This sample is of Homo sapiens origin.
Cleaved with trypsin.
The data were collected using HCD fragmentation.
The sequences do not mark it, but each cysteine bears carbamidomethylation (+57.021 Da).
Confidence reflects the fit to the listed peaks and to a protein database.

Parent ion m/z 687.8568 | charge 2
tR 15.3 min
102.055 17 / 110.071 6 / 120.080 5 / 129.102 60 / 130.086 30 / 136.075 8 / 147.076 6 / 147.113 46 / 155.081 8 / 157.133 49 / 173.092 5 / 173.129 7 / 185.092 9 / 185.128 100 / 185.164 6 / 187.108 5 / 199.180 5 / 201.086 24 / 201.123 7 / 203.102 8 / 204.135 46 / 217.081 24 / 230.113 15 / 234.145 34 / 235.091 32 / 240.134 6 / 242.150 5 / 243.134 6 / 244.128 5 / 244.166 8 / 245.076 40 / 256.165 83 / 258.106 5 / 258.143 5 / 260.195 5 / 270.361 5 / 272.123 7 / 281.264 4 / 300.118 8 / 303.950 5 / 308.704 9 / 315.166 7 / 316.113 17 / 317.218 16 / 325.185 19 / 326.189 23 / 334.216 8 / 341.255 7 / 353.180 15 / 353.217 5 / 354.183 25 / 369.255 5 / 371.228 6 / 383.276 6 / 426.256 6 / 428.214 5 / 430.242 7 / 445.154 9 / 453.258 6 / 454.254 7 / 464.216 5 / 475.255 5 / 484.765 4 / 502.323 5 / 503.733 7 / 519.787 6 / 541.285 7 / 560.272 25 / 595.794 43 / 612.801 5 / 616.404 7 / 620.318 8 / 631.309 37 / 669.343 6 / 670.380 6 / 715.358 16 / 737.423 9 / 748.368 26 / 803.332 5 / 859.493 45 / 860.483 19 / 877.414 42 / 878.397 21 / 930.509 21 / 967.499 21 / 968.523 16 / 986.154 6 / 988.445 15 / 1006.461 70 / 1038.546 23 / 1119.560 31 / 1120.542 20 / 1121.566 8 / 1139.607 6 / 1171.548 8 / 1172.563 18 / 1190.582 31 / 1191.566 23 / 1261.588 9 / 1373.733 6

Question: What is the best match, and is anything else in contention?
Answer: LAALEEQRMEGK [almost certain, 99%]

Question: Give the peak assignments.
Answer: E immonium = 102.055 | y1-H2O = 129.102 | y1-NH3 = 130.086 | y1 = 147.113 | a2 = 157.133 | b2 = 185.128 | y2-NH3 = 187.108 | y2 = 204.135 | EQ-CO internal = 230.113 | LE internal = 243.134 | b3 = 256.165 | EQ internal = 258.106 | y3-H2O = 315.166 | y4 = 464.216 | y8^2 = 503.733 | y9^2 = 560.272 | y10^2 = 595.794 | y5 = 620.318 | y11^2 = 631.309 | y6 = 748.368 | y7 = 877.414 | y8-H2O = 988.445 | y8 = 1006.461 | y10-H2O = 1172.563 | y10 = 1190.582

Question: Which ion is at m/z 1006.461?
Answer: m/z 1006.461 is due to y8, that is, the last 8 residues (EEQRMEGK), charge 1+.

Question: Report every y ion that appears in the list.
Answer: y1, y2, y4, y5, y6, y7, y8, y9, y10 and y11.

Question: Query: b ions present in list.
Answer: b2 and b3.